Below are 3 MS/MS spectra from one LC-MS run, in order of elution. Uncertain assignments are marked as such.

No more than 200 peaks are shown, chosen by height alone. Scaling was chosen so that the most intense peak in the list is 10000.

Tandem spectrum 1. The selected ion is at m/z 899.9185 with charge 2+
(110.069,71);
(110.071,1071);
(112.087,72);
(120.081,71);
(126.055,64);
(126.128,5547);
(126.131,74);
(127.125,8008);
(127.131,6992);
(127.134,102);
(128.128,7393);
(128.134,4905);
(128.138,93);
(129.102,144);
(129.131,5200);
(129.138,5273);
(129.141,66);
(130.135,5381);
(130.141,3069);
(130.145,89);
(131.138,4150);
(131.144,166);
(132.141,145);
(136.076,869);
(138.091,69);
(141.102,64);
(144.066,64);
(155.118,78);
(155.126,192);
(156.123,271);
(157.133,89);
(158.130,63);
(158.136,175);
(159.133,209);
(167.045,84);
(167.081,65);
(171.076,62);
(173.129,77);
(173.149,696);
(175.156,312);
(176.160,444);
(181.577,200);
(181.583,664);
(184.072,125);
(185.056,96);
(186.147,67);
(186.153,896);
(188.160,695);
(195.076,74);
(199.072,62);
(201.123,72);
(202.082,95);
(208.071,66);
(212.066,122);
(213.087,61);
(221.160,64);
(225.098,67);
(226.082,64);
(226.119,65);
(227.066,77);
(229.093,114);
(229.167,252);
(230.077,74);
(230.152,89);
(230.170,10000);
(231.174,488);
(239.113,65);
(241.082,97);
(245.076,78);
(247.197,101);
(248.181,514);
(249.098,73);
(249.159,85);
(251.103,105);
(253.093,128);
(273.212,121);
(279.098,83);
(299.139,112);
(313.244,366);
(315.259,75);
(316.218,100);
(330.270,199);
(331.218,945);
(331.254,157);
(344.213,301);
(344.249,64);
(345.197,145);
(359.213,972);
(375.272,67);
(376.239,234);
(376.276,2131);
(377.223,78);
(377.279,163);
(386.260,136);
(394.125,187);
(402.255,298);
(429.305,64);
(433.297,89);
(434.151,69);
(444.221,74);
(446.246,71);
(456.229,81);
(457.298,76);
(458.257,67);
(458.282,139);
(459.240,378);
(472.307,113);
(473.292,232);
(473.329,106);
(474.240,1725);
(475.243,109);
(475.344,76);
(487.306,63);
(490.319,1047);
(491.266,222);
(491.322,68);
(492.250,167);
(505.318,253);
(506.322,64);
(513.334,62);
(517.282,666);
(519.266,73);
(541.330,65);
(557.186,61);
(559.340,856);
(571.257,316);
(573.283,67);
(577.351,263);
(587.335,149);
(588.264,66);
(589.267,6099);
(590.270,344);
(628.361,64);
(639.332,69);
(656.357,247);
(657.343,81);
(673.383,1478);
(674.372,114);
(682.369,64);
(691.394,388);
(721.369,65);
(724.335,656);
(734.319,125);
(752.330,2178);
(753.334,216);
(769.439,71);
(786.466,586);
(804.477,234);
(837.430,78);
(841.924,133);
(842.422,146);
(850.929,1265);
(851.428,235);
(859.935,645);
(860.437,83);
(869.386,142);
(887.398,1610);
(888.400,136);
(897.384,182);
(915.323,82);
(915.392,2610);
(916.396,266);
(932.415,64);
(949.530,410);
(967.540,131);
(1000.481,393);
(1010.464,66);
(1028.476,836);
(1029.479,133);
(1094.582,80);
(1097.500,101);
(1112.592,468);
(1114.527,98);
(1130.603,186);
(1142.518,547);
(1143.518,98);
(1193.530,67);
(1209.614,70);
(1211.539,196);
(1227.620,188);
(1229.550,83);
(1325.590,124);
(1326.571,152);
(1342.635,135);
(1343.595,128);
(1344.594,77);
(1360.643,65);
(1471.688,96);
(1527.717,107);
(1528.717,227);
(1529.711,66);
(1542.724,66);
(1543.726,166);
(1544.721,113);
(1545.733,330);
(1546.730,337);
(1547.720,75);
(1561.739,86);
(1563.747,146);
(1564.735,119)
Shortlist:
1. [TMT6plex]-EDDYYINS[Phospho]NK[TMT6plex]: 0.99
Explained intensity: 82%
Neutral mass: 1797.822 Da
Order not fixed by the main ion series: none
Assignments: y_1 at 376.276; y_2 at 490.319; y_8 at 1325.590; b_1 at 359.213; b_2 at 474.240; b_3 at 589.267; b_4 at 752.330; b_5 at 915.392; b_6 at 1028.476; b_7 at 1142.518; y_2-H2O at 472.307; y_2-NH3 at 473.292; y_3-H3PO4 at 559.340; y_4-H3PO4 at 673.383; y_5-H3PO4 at 786.466; y_6-H3PO4 at 949.530; y_7-H3PO4 at 1112.592; y_8-H3PO4 at 1227.620; y_9-H3PO4 at 1342.635; b_2-H2O at 456.229; b_3-H2O at 571.257; b_4-H2O at 734.319; b_5-H2O at 897.384; b_6-H2O at 1010.464; b_8-H3PO4 at 1211.539; a_1 at 331.218; a_2 at 446.246; a_4 at 724.335; a_5 at 887.398; a_6 at 1000.481; a_7 at 1114.527; p-H3PO4++ at 850.929; int. DY-CO at 251.103; int. DY at 279.098; int. DDY at 394.125; int. DDYY at 557.186; Imm-Y at 136.076; tag ion at 230.170; tag reporter at 126.128; tag reporter at 126.131; tag reporter at 127.125; tag reporter at 127.131; tag reporter at 127.134; tag reporter at 128.128; tag reporter at 128.134; tag reporter at 128.138; tag reporter at 129.131; tag reporter at 129.138; tag reporter at 129.141; tag reporter at 130.135; tag reporter at 130.141; tag reporter at 130.145; tag reporter at 131.138; tag reporter at 131.144; tag reporter M+1 at 132.141; tag ion M+1 at 231.174; y_1 M+1 at 377.279; b_2 M+1 at 475.243; y_2 M+1 at 491.322; b_3 M+1 at 590.270; b_4 M+1 at 753.334; p-H3PO4++ M+1 at 851.428; a_5 M+1 at 888.400; b_5 M+1 at 916.396; b_6 M+1 at 1029.479; b_7 M+1 at 1143.518

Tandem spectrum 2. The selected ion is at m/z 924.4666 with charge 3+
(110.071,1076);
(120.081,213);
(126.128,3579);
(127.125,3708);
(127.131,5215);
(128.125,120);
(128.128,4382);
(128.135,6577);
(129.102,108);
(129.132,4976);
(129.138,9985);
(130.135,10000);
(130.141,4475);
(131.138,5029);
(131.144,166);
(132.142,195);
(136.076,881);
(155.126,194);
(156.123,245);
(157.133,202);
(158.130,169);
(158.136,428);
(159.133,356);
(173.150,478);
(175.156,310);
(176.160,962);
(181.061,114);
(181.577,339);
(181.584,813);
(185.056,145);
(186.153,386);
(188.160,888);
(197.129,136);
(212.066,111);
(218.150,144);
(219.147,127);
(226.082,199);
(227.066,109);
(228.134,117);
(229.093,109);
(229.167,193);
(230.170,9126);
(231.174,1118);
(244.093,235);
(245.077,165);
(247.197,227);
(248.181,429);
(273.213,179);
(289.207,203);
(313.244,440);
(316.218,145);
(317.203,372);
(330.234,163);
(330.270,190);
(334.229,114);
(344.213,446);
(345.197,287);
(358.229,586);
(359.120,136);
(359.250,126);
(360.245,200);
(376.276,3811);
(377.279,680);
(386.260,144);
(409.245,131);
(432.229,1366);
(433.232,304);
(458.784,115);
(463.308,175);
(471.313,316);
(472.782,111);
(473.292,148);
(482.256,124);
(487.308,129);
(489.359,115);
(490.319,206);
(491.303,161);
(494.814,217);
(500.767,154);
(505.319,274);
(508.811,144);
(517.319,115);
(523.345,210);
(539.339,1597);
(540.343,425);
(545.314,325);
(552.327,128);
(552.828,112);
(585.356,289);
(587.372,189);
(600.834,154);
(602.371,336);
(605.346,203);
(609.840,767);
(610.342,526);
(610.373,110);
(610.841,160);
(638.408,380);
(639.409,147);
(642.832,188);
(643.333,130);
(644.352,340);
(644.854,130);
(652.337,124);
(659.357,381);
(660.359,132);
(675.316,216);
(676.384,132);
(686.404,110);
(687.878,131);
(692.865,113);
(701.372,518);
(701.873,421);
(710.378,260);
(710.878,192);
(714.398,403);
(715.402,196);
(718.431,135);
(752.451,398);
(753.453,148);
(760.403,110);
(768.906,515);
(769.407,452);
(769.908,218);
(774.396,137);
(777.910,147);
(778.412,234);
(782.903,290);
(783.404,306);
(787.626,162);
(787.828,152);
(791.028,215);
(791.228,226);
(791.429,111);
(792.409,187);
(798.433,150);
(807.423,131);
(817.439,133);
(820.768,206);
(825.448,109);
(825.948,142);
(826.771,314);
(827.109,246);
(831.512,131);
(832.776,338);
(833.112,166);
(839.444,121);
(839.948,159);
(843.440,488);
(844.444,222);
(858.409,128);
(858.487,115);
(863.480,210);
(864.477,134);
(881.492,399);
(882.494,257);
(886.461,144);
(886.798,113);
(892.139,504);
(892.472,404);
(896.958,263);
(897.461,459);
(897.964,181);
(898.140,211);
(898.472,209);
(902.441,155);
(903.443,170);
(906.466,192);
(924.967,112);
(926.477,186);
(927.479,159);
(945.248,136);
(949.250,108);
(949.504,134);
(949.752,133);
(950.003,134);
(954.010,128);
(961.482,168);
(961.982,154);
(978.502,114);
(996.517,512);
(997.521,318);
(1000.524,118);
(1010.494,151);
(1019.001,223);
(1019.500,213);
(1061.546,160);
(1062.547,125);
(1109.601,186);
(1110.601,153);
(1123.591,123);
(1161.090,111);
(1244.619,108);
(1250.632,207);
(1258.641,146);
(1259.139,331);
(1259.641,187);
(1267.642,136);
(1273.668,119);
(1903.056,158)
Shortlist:
1. [TMT6plex]-SDINK[TMT6plex]SDS[Phospho]NYIDENVYK[TMT6plex]: 0.70
2. [TMT6plex]-SDINK[TMT6plex]S[Phospho]DSNYIDENVYK[TMT6plex]: 0.25
The doubt is over which residue is modified.
Neutral mass: 2770.378 Da
Assignments for the leading candidate: y_1 at 376.276; y_2 at 539.339; y_3 at 638.408; y_4 at 752.451; y_5 at 881.492; y_6 at 996.517; y_7 at 1109.601; b_1 at 317.203; b_2 at 432.229; b_3 at 545.314; b_4 at 659.357; b_5++ at 508.811; b_6++ at 552.327; b_7++ at 609.840; y_1-NH3 at 359.250; y_5-H2O at 863.480; y_6-H2O at 978.502; b_7-H2O++ at 600.834; b_8-H3PO4++ at 644.352; b_9-H3PO4++ at 701.372; b_10-H3PO4++ at 782.903; b_11-H3PO4++ at 839.444; b_12-H3PO4++ at 896.958; b_13-H3PO4++ at 961.482; a_1 at 289.207; a_3 at 517.319; int. DEN at 359.120; Imm-Y at 136.076; tag ion at 230.170; tag reporter at 126.128; tag reporter at 127.125; tag reporter at 127.131; tag reporter at 128.125; tag reporter at 128.128; tag reporter at 128.135; tag reporter at 129.132; tag reporter at 129.138; tag reporter at 130.135; tag reporter at 130.141; tag reporter at 131.138; tag reporter at 131.144; tag reporter M+1 at 132.142; tag ion M+1 at 231.174; y_1 M+1 at 377.279; b_2 M+1 at 433.232; y_2 M+1 at 540.343; b_6++ M+1 at 552.828; b_7++ M+1 at 610.342; b_7++ M+2 at 610.841; y_3 M+1 at 639.409; b_8-H3PO4++ M+1 at 644.854; b_4 M+1 at 660.359; b_9-H3PO4++ M+1 at 701.873; y_4 M+1 at 753.453; b_10-H3PO4++ M+1 at 783.404; b_11-H3PO4++ M+1 at 839.948; y_5-H2O M+1 at 864.477; y_5 M+1 at 882.494; b_12-H3PO4++ M+1 at 897.461; b_12-H3PO4++ M+2 at 897.964; b_12-H3PO4++ M+3 at 898.472; b_13-H3PO4++ M+1 at 961.982; y_6 M+1 at 997.521; y_7 M+1 at 1110.601

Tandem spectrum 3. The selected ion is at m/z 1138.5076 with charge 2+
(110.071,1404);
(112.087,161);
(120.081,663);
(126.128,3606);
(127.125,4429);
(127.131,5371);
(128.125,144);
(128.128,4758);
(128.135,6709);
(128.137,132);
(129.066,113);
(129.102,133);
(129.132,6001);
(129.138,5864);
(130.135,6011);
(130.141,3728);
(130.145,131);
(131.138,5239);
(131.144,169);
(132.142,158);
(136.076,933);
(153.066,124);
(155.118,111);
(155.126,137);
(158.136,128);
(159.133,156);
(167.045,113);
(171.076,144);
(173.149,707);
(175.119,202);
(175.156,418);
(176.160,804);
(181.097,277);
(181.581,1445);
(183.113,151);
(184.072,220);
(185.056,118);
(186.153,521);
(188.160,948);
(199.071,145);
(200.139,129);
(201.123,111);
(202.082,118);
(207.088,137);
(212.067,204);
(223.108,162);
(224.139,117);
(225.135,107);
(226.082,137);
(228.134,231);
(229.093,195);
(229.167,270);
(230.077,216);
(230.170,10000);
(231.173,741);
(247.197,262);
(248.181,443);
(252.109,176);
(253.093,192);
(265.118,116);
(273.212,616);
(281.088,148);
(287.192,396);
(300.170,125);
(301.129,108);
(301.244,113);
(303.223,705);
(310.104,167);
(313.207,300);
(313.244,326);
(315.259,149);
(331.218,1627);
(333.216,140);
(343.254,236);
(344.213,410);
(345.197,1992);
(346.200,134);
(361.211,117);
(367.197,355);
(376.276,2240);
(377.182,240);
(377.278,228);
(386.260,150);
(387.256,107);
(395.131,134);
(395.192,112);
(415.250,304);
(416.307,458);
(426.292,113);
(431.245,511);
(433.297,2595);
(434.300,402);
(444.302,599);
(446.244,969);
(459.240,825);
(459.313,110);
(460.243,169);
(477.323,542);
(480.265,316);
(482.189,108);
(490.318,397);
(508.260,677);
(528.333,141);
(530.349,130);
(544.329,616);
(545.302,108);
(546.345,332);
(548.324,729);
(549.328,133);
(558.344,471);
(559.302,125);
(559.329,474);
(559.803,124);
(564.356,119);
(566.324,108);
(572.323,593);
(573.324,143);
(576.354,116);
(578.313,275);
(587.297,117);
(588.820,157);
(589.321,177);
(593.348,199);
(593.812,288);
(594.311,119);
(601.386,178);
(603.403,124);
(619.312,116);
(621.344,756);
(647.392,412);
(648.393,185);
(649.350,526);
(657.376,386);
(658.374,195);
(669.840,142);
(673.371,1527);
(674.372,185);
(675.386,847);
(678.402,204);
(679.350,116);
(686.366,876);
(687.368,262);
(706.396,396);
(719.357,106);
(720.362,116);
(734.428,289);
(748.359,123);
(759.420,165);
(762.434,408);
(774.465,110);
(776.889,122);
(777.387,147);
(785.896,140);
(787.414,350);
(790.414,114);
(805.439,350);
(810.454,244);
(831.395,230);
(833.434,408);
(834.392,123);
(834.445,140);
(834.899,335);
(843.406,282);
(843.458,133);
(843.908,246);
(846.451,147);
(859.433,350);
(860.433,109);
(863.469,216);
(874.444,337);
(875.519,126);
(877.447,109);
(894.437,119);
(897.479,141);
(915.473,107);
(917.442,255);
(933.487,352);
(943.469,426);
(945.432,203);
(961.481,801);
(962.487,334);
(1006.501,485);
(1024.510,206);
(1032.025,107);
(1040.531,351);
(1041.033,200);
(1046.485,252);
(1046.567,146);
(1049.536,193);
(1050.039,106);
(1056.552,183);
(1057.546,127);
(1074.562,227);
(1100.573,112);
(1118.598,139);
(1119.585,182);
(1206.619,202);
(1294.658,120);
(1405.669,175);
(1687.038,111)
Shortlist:
1. [TMT6plex]-TINDNSSLFS[Phospho]DES[Phospho]TK[TMT6plex]: 0.85
2. [TMT6plex]-TINDNSS[Phospho]LFSDES[Phospho]TK[TMT6plex]: 0.10
The doubt is over which residue is modified.
Explained intensity: 63%
Neutral mass: 2275.001 Da
Order not fixed by the main ion series: F9-S13
Assignments for the leading candidate: y_1 at 376.276; y_2 at 477.323; b_1 at 331.218; b_2 at 444.302; b_3 at 558.344; b_4 at 673.371; b_5 at 787.414; b_6 at 874.444; b_7 at 961.481; b_8 at 1074.562; y_2-H2O at 459.313; y_3-H3PO4 at 546.345; y_4-H3PO4 at 675.386; y_5-H3PO4 at 790.414; b_2-H2O at 426.292; b_7-H2O at 943.469; b_8-H2O at 1056.552; b_11-H3PO4 at 1405.669; a_1 at 303.223; a_2 at 416.307; a_3 at 530.349; a_5 at 759.420; a_6 at 846.451; a_7 at 933.487; a_8 at 1046.567; Imm-F at 120.081; tag ion at 230.170; tag reporter at 126.128; tag reporter at 127.125; tag reporter at 127.131; tag reporter at 128.125; tag reporter at 128.128; tag reporter at 128.135; tag reporter at 128.137; tag reporter at 129.132; tag reporter at 129.138; tag reporter at 130.135; tag reporter at 130.141; tag reporter at 130.145; tag reporter at 131.138; tag reporter at 131.144; tag reporter M+1 at 132.142; tag ion M+1 at 231.173; y_1 M+1 at 377.278; b_4 M+1 at 674.372; b_7 M+1 at 962.487; b_8-H2O M+1 at 1057.546

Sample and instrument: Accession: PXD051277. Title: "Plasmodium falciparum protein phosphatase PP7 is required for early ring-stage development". The sample derives from Plasmodium falciparum 3D7. Sample details: strain: 3D7 DiCre PP7-HA:loxP; material: schizonts (saponin-lysed parasite pellet); medium: RPMI 1640 with Albumax II in human erythrocytes; extract: SMOAC phosphopeptide enrichment, basic reversed-phase fractionation; tmt channels: vehicle (DMSO) vs rapamycin-induced PP7 disruption, 5 each; fraction: fraction 4. Protease: trypsin. Spectra were acquired by HCD fragmentation; the instrument was Orbitrap Eclipse.